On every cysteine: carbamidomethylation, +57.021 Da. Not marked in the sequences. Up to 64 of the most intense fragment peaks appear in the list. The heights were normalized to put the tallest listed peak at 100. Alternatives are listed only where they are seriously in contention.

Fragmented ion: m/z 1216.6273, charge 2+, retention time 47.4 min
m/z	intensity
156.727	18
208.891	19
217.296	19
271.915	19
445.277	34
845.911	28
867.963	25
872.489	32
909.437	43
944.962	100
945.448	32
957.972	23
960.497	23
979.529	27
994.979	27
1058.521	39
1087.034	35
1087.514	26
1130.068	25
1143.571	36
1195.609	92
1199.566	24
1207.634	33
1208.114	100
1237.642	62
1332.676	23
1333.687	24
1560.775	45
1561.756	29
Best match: LAAQENRPVTDHLDEQAVQGLK (99%)
Formula: C103H170N32O36; Calculated monoisotopic mass: 2431.2455 Da; Matched intensity: 70%; Bonds covered: 11 of 21; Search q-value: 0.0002; Species: Homo sapiens; Residues the ladder does not order: L1-E5, N6-V9, T10-D11, L13-D14, E15-Q16
Labelled peaks: y4 at 445.277, y8 at 872.489, b16++ at 909.437, b17++ at 944.962, y17++ at 960.497, b9 at 979.529, b19++ at 1058.521, b20++ at 1087.034, b21++ at 1143.571, b11 at 1195.609, precursor-H2O++ at 1207.634, precursor-NH3++ at 1208.114, y11 at 1237.642, b12 at 1332.676, b12 isotope at 1333.687, b14 at 1560.775

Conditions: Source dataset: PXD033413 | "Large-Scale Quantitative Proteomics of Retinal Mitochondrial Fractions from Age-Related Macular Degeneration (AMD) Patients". Material from Homo sapiens was analysed. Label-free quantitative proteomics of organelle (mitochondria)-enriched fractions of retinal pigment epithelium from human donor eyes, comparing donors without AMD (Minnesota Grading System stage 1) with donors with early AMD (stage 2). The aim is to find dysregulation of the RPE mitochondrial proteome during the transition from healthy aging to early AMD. Conditions of this sample: material: retinal pigment epithelium, organelle-enriched fraction; clinical group: early AMD (Minnesota Grading System stage 2). Digestion enzyme: trypsin. Instrument of acquisition: Orbitrap Fusion Lumos.